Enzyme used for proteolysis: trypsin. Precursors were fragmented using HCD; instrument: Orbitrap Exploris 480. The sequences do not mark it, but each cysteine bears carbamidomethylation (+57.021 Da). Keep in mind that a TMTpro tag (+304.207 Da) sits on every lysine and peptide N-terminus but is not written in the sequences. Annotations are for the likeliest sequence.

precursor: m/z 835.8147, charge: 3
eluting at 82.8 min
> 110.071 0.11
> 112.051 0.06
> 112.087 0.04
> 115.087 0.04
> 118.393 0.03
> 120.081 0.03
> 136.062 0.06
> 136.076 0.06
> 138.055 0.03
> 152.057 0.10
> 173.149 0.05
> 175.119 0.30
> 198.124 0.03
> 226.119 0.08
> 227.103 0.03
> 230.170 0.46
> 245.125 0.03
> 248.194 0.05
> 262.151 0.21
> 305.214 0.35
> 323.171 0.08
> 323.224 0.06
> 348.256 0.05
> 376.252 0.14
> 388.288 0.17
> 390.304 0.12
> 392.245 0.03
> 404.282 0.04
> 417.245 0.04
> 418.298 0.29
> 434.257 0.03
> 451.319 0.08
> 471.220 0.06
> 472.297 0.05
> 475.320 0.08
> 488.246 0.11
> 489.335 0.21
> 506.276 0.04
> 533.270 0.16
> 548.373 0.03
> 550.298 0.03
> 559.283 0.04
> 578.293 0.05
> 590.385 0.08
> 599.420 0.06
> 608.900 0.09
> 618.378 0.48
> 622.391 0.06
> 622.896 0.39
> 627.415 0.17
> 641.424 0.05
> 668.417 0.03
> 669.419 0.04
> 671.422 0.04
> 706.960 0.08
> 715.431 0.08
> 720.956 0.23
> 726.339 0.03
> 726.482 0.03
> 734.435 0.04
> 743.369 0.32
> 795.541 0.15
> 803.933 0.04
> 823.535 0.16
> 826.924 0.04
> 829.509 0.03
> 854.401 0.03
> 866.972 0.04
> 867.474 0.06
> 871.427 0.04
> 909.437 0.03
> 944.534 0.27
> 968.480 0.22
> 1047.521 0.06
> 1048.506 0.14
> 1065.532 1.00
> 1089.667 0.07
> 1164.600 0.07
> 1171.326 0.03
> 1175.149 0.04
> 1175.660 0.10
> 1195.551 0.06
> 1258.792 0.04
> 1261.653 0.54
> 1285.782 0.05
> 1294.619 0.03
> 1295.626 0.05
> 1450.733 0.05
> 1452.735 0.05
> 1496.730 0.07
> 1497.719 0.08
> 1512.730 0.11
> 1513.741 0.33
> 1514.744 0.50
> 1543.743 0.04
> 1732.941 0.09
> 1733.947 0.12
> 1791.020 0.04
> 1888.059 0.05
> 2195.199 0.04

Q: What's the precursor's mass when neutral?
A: The m/z less the proton mass (1.00728), all multiplied by 3, is 2504.422 Da.

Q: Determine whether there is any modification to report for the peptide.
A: No.

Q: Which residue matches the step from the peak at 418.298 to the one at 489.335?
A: It works out to 71.037, which fits alanine (A) (residue mass 71.037).

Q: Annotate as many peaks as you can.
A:
| m/z | ion |
|---|---|
| 112.087 | Imm-R-NH3 |
| 175.119 | y1 |
| 198.124 | int(PQ-CO) |
| 226.119 | int(PQ) |
| 227.103 | int(EP) |
| 245.125 | y2-NH3 |
| 262.151 | y2 |
| 305.214 | intact tag |
| 323.171 | int(PPQ) |
| 390.304 | a1 |
| 418.298 | b1 |
| 471.220 | y4-NH3 |
| 488.246 | y4 |
| 489.335 | b2 |
| 533.270 | y10^2+ |
| 559.283 | y5 |
| 578.293 | int(PPQPSA) |
| 590.385 | a3 |
| 618.378 | b3 |
| 622.896 | b6^2+ |
| 627.415 | int(PPK) |
| 671.422 | b7^2+ |
| 715.431 | b4 |
| 720.956 | b8^2+ |
| 726.339 | y7-NH3 |
| 726.482 | int(PKPV) |
| 743.369 | y7 |
| 823.535 | int(PPKPV) |
| 854.401 | y8-NH3 |
| 871.427 | y8 |
| 944.534 | y15^2+ |
| 968.480 | y9 |
| 1047.521 | y10-H2O |
| 1048.506 | y10-NH3 |
| 1065.532 | y10 |
| 1164.600 | y11 |
| 1261.653 | y12 |
| 1791.020 | y14 |
| 1888.059 | y15 |

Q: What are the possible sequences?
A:
#1 LAEPPKPVPPQPSAPESR: confident, 99%